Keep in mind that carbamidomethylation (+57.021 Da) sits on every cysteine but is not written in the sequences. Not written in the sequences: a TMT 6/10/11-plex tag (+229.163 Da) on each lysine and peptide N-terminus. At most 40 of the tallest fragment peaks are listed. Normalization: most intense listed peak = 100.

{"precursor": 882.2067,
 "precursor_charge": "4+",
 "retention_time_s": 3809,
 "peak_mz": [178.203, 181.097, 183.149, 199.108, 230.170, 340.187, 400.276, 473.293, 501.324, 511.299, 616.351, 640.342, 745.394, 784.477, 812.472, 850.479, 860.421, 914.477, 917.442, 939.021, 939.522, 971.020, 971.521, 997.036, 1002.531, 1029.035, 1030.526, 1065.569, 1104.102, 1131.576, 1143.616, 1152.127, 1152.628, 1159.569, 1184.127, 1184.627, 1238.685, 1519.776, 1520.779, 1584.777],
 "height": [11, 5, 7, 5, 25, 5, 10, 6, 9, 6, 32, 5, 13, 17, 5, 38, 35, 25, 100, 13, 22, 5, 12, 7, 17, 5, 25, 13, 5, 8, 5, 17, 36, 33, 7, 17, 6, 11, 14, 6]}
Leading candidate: GLTDEDGLEPTIDKPLEDSQPLEM[Oxidation]VGPR
Conf.: fairly confident
PTMs: oxidation on M24; Molecular formula: C146[13C]8H251N35[15N]2O54S; Precursor error: +0.4 ppm; Share of listed intensity explained: 91%; Bond coverage: 10 of 27; From protein: Inter-alpha-trypsin inhibitor heavy chain H1 (Itih1, Q61702); Taxon: Mus musculus; Measured neutral mass: 3524.798 Da; Residues the ladder does not order: G1-L2, P10-D13, K14-Q20, P21-R28
Fragment assignments:
181.097 → int(PT-18)
199.108 → int(PT)
230.170 → cleaved tag
340.187 → int(LEP)
400.276 → b2
473.293 → int(DK)
501.324 → b3
511.299 → y5-64
616.351 → b4
640.342 → y6-64
745.394 → b5
784.477 → int(PTIDK)
850.479 → y8-64
860.421 → b6
914.477 → y8
917.442 → b7
939.021 → y15-64^2
939.522 → y15-64^2 isotope
971.020 → y15^2
971.521 → y15^2 isotope
1002.531 → a8
1030.526 → b8
1065.569 → y10-64
1131.576 → a9
1152.127 → y19-64^2
1152.628 → y19-64^2 isotope
1159.569 → b9
1184.127 → y19^2
1184.627 → y19^2 isotope
1519.776 → y14-64
1520.779 → y14-64 isotope

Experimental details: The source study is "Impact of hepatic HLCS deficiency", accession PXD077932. The sample analysed here came from Mus musculus. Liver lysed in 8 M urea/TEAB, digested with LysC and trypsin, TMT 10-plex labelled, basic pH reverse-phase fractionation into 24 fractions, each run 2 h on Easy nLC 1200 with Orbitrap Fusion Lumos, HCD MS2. The sample: run type: fraction series; material: liver; genotype: Hlcs floxed; time: 24 h fasted; tmt mix: eGFP-injected control and iCre-injected Hlcs liver knockout; fraction: 19. Protein digestion was performed with trypsin. Instrument used: Orbitrap Fusion Lumos. Fragmentation used: HCD.